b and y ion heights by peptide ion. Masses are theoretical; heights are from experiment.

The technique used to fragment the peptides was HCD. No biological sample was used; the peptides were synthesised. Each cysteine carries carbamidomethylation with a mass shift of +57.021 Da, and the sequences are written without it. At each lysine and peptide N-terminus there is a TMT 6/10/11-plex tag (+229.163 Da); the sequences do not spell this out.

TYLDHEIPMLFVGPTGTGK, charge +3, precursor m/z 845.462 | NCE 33
331.218|2 [b1],376.276|15 [y1],395.237|8 [y6^2],423.748|3 [y7^2],430.229|29 [b5^2],433.297|19 [y2],494.750|100 [b6^2],534.345|11 [y3]
551.293|66 [b7^2],591.366|23 [y4],599.819|27 [b8^2],607.365|4 [b3],665.339|35 [b9^2],692.414|11 [y5],717.405|2 [y12^2],721.881|19 [b10^2]
722.392|47 [b4],789.467|47 [y6],795.415|9 [b11^2],846.488|86 [y7],859.451|13 [b5],945.557|25 [y8],988.494|45 [b6],1092.625|15 [y9]
1101.578|50 [b7],1102.585|19 [y18^2],1205.709|4 [y10],1329.671|3 [b9],1336.750|2 [y11],1433.802|7 [y12],1442.755|3 [b10],1589.823|2 [b11]

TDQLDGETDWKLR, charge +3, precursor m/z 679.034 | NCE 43
175.119|85 [y1],288.203|13 [y2],323.234|4 [y3^2],331.218|23 [b1],416.274|95 [y4^2],446.245|100 [b2],473.787|4 [y5^2],524.311|12 [y6^2]
574.303|53 [b3],617.343|34 [y8^2],645.461|3 [y3],674.857|3 [y9^2],687.387|12 [b4],795.428|2 [y11^2],802.414|34 [b5],831.540|15 [y4]
859.436|10 [b6],930.991|3 [b12^2],988.478|7 [b7],1047.615|4 [y6],1089.526|1 [b8],1176.657|1 [y7],1204.553|8 [b9],1233.679|6 [y8]
1348.706|4 [y9],1461.790|1 [y10]

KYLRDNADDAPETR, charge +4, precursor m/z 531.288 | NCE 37
175.119|13 [y1],251.635|14 [y4^2],276.167|72 [y2],287.153|2 [y5^2],294.218|1 [b1^2],340.564|5 [b4^3],375.749|3 [b2^2],378.906|29 [b5^3]
405.209|6 [y3],416.920|4 [b6^3],432.291|5 [b3^2],440.599|2 [b7^3],478.942|41 [b8^3],502.262|33 [y4],517.284|100 [b9^3],540.963|33 [b10^3]
567.855|3 [b5^2],573.299|42 [y5],616.328|32 [b12^3],624.877|2 [b6^2],650.011|3 [b13^3],688.326|15 [y6],717.909|5 [b8^2],768.358|4 [y13^2]
775.422|37 [b9^2],803.353|5 [y7],810.941|21 [b10^2],923.989|2 [b12^2],988.433|5 [y9]

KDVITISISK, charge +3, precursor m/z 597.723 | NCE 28
294.218|4 [b1^2],351.731|73 [b2^2],376.276|27 [y1],401.265|39 [b3^2],439.281|4 [y6^2],457.807|71 [b4^2],463.308|73 [y2],508.331|61 [b5^2]
564.873|100 [b6^2],608.389|92 [b7^2],663.424|79 [y4],664.931|35 [b8^2],708.447|22 [b9^2],776.508|17 [y5],877.556|23 [y6],914.608|5 [b4]
990.640|8 [y7],1015.655|4 [b5],1089.708|10 [y8]

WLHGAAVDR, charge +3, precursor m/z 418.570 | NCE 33
175.119|49 [y1],290.146|5 [y2],333.700|45 [b3^2],362.211|47 [b4^2],363.188|22 [y7^2],389.214|11 [y3],397.729|21 [b5^2],416.250|69 [b1]
419.730|1 [y8^2],433.248|12 [b6^2],460.251|29 [y4],529.334|97 [b2],531.289|25 [y5],540.295|3 [b8^2],588.310|100 [y6],666.393|1 [b3]
725.369|5 [y7]

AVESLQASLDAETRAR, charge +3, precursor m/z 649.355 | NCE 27
175.119|29 [y1],201.632|2 [y3^2],246.156|10 [y2],252.156|34 [y4^2],301.207|27 [b1],316.677|2 [y5^2],352.196|65 [y6^2],400.276|22 [b2]
402.257|2 [y3],409.709|5 [y7^2],466.251|2 [y8^2],503.305|10 [y4],509.767|7 [y9^2],529.318|46 [b3],545.286|7 [y10^2],609.315|4 [y11^2]
616.350|100 [b4],632.347|3 [y5]

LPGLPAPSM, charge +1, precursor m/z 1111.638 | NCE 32
237.090|2 [y2],334.143|56 [y3],343.254|72 [b1],405.180|5 [y4],440.307|4 [b2],497.328|35 [b3],502.233|39 [y5],610.413|100 [b4]
615.317|5 [y6],707.465|7 [b5],769.391|62 [y8],778.502|34 [b6],962.587|4 [b8]

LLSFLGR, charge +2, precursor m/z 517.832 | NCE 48
175.119|73 [y1],232.140|18 [y2],343.254|66 [b1],345.224|11 [y3],456.338|50 [b2],492.293|9 [y4],543.370|100 [b3],579.325|16 [y5]
690.439|23 [b4],692.409|15 [y6],803.523|3 [b5]